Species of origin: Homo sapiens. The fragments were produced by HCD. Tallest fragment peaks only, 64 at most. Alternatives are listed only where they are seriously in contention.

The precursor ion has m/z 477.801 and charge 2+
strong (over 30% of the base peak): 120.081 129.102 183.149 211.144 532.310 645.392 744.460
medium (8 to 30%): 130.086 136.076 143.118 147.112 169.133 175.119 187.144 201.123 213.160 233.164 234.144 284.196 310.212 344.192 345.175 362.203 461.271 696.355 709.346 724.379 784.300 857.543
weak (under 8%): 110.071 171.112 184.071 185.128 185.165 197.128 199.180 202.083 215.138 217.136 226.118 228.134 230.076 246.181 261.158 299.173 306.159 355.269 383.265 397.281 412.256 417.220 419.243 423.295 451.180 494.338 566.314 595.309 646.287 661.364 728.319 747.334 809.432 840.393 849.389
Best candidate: PLVLAVQSK
Match probability: 0.99
Modified residues: none; Calculated monoisotopic mass: 953.5910 Da; Share of listed intensity explained: 67%; Taxon: Homo sapiens; Residues the ladder does not order: none
What each peak is:
- y1-H2O, 129.102
- y1-NH3, 130.086
- int AV-CO, 143.118
- y1, 147.112
- int AV, 171.112
- a2, 183.149
- int LA, 185.128
- int LV-CO, 185.165
- b2, 211.144
- int LV, 213.160
- int VQ, 228.134
- y2, 234.144
- int VLA, 284.196
- int AVQ, 299.173
- b3, 310.212
- y3-H2O, 344.192
- y3-NH3, 345.175
- y3, 362.203
- int VLAV, 383.265
- int LVLA, 397.281
- int LAVQ, 412.256
- b4, 423.295
- y4, 461.271
- b5, 494.338
- y5, 532.310
- y6, 645.392
- y7, 744.460
- y8, 857.543